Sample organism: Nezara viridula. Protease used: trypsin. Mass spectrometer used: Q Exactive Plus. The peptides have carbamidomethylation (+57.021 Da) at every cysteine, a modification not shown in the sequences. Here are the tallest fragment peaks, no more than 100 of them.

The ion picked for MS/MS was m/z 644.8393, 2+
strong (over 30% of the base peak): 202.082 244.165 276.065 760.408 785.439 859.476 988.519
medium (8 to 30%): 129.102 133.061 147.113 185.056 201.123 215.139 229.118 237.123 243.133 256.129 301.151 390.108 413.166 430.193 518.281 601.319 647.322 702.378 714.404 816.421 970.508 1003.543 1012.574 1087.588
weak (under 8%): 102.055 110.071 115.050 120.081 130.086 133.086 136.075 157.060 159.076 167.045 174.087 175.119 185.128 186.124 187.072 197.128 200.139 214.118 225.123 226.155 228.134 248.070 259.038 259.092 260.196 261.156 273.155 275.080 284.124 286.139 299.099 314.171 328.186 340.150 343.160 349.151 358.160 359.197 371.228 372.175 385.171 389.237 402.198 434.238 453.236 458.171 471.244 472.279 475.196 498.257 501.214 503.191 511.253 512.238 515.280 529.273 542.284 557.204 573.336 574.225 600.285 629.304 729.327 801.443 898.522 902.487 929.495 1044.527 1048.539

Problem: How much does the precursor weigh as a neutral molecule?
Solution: Applying (m/z − 1.00728) × 2 yields 1287.664 Da.

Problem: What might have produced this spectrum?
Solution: SNVEVLEEELK [0.90]

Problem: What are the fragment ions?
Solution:
102.06 imm(E)
129.10 y1-H2O+
130.09 y1-NH3+
147.11 y1+
174.09 a2+
185.06 b2-NH3+
186.12 internal NV-CO
201.12 internal VE-CO
202.08 b2+
214.12 internal NV
215.14 internal LE-CO
225.12 internal LE-H2O
229.12 internal VE
243.13 internal LE
259.09 internal EE
260.20 y2+
273.16 a3+
284.12 b3-NH3+
301.15 b3+
328.19 internal VEV
343.16 internal NVE
371.23 y3-H2O+
372.18 internal LEE
389.24 y3+
402.20 a4+
413.17 b4-NH3+
430.19 b4+
471.24 internal EVLE
511.25 b5-H2O+
512.24 b5-NH3+
518.28 y4+
601.32 y10++
647.32 y5+
760.41 y6+
859.48 y7+
970.51 y8-H2O+
988.52 y8+
1087.59 y9+

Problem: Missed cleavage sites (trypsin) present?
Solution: None.

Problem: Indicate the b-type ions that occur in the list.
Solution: b2, b3 and b4.